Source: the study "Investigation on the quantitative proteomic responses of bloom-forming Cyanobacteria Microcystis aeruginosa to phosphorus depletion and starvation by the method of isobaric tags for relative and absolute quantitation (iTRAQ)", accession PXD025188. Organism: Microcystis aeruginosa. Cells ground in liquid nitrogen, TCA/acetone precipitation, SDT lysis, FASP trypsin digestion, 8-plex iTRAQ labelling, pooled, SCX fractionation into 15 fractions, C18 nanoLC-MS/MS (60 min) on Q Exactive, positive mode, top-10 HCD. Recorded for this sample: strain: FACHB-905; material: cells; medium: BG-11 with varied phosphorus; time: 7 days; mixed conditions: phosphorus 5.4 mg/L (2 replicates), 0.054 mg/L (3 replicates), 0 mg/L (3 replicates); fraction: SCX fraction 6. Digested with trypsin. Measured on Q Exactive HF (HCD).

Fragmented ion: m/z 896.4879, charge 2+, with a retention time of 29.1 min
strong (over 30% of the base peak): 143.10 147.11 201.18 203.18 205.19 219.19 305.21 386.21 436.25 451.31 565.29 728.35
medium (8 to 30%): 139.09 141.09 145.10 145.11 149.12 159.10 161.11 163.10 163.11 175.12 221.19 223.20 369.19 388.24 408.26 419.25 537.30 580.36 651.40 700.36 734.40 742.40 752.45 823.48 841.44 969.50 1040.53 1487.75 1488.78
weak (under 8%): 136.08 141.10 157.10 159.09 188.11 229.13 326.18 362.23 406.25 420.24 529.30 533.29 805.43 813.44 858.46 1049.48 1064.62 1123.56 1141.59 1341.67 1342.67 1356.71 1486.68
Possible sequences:
  (itraq8)-MEYLQATAEK(itraq8) (99%)
Modified residues: an iTRAQ 8-plex tag on the N-terminus and an iTRAQ 8-plex tag on K10
Mass error: -4.8 ppm
Intensity explained: 31%
Backbone bonds with an ion: 9 of 9
Protein: DUF427 domain-containing protein (MAE_06620, B0JPH3)
Protein positions: 68-77
Taxon: Microcystis aeruginosa
Observed mass: 1790.961 Da
Residues whose order the peaks leave open: none
Identified fragments:
451.31,y1 +K(itraq8)
580.36,y2 +E
651.40,y3 +A
752.45,y4 +T
823.48,y5 +A
1064.62,y7 +LQ
1356.71,y9 +EY
436.25,b1 +(itraq8)-M
565.29,b2 +E
728.35,b3 +Y
841.44,b4 +L
969.50,b5 +Q
1040.53,b6 +A
1141.59,b7 +T
1341.67,b9 +AE
1123.56,b7-H2O
408.26,a1
537.30,a2
700.36,a3
813.44,a4
136.08,immonium Y
1342.67,b9+i